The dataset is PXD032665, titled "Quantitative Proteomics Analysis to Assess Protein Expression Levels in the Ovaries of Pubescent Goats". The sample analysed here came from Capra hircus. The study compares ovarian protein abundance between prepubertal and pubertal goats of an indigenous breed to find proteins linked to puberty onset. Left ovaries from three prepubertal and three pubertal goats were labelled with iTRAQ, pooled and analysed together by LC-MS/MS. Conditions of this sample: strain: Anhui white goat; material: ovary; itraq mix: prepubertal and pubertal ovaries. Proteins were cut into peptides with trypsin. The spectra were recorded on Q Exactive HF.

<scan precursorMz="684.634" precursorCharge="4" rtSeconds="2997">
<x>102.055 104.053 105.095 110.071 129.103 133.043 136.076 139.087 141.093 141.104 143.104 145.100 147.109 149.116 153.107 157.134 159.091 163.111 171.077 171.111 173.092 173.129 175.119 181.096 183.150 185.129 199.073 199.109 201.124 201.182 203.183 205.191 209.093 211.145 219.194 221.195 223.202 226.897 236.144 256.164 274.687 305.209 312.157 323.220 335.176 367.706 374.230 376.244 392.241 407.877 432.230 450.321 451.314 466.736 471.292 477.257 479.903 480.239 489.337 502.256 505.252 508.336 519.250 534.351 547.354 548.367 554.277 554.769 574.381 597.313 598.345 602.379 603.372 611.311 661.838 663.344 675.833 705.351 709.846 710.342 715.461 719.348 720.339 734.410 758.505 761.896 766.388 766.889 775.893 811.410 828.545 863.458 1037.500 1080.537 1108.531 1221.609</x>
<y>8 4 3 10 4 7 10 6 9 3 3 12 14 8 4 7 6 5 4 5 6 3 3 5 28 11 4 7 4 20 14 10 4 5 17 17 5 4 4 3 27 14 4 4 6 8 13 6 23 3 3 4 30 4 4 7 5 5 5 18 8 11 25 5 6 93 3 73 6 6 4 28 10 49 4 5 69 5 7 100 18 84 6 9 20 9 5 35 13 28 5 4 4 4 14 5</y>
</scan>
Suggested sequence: [iTRAQ8plex]-RGTDEC[Propionamide]AIESIALAATPIPK[iTRAQ8plex]
Assignment confidence: probable, 90%
Modified residues: an iTRAQ 8-plex tag on the N-terminus, propionamide on C6 and an iTRAQ 8-plex tag on K20
Chemical formula: C105[13C]14H203N31[15N]2O37S
Monoisotopic mass: 2734.5149 Da
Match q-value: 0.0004
Observed mass: 2734.507 Da
Interpreted peaks: 451.314 = y1 +K[iTRAQ8plex]; 548.367 = y2 +P; 274.687 = y2^2; 758.505 = y4 +PI; 734.410 = b4; 367.706 = b4^2; 863.458 = b5 +E; 432.230 = b5^2; 1037.500 = b6 +C[Propionamide]; 519.250 = b6^2; 1108.531 = b7 +A; 554.769 = b7^2; 1221.609 = b8 +I; 611.311 = b8^2; 675.833 = b9^2 +E; 719.348 = b10^2 +S; 775.893 = b11^2 +I; 811.410 = b12^2 +A; 710.342 = b10-H2O^2; 766.889 = b11-H2O^2; 1080.537 = a7; 157.134 = int AI-CO; 171.111 = int TP-CO; 173.092 = int AT; 173.129 = int SI-CO; 181.096 = int TP-H2O; 183.150 = int PI-CO; 185.129 = int AI; 199.109 = int TP; 201.124 = int SI; 211.145 = int PI; 256.164 = int ALA; 102.055 = Imm-E; 305.209 = cleaved tag